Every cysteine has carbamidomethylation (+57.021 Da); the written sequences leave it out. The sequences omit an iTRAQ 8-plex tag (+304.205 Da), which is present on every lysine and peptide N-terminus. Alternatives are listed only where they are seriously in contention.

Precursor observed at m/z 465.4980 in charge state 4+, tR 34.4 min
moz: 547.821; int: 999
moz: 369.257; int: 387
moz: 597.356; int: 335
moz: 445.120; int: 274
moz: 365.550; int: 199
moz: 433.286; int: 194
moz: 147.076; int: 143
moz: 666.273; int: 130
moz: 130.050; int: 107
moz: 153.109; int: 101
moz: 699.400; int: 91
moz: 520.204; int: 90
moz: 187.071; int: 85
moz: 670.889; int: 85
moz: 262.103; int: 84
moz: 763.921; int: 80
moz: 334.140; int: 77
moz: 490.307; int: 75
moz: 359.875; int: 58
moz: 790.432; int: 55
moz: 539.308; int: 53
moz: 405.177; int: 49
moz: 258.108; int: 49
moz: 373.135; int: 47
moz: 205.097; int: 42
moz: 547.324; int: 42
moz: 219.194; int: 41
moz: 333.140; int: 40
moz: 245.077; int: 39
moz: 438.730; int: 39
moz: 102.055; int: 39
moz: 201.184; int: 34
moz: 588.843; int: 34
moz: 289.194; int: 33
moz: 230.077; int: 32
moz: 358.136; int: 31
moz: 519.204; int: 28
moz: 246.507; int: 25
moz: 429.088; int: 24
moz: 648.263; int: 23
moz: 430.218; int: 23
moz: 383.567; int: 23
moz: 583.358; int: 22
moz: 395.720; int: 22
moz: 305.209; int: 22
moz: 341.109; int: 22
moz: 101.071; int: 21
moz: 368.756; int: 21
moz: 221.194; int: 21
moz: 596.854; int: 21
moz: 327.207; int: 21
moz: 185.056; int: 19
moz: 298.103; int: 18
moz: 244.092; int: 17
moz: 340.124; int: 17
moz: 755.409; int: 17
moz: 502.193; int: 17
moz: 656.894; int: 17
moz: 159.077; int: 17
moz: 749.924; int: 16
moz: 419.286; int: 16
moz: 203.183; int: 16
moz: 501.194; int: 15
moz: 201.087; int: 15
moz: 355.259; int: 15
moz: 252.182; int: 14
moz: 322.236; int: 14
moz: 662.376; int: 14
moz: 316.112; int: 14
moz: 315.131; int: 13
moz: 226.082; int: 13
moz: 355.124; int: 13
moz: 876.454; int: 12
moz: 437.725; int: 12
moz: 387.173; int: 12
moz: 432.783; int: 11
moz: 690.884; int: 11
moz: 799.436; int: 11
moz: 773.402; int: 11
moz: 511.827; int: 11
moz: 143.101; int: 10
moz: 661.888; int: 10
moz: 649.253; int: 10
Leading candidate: KQNDVFGEADQ (secure)
PTMs: only the fixed ones
Cleavages seen: 10 of 10
Protein match: Rab GDP dissociation inhibitor alpha (Gdi1, P50398)
Position in protein: 437-447
Precursor neutral mass: 1857.963 Da
Identified fragments:
| m/z | ion |
|---|---|
| 101.07 | Imm-Q |
| 102.06 | Imm-E |
| 130.05 | y1-NH3 |
| 147.08 | y1 |
| 159.08 | int. GE-CO |
| 187.07 | int. GE |
| 201.09 | int. EA |
| 205.10 | int. FG |
| 230.08 | int. ND |
| 244.09 | y2-H2O |
| 245.08 | y2-NH3 |
| 258.11 | int. GEA |
| 262.10 | y2 |
| 305.21 | whole tag |
| 315.13 | y3-H2O |
| 316.11 | y3-NH3 |
| 333.14 | y3 |
| 334.14 | int. FGE |
| 358.14 | int. QND |
| 369.26 | b1²⁺ |
| 373.14 | int. GEAD |
| 405.18 | int. FGEA |
| 433.29 | b2²⁺ |
| 490.31 | b3²⁺ |
| 501.19 | y5-H2O |
| 519.20 | y5 |
| 539.31 | b4-NH3²⁺ |
| 547.82 | b4²⁺ |
| 588.84 | b5-NH3²⁺ |
| 597.36 | b5²⁺ |
| 648.26 | y6-H2O |
| 649.25 | y6-NH3 |
| 661.89 | b6-H2O²⁺ |
| 662.38 | b6-NH3²⁺ |
| 666.27 | y6 |
| 670.89 | b6²⁺ |
| 690.88 | b7-NH3²⁺ |
| 699.40 | b7²⁺ |
| 755.41 | b8-NH3²⁺ |
| 763.92 | b8²⁺ |
| 790.43 | b9-H2O²⁺ |
| 799.44 | b9²⁺ |

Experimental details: Source organism: Rattus rattus. The digesting enzyme was trypsin. Spectra were recorded on LTQ Orbitrap Velos using HCD fragmentation.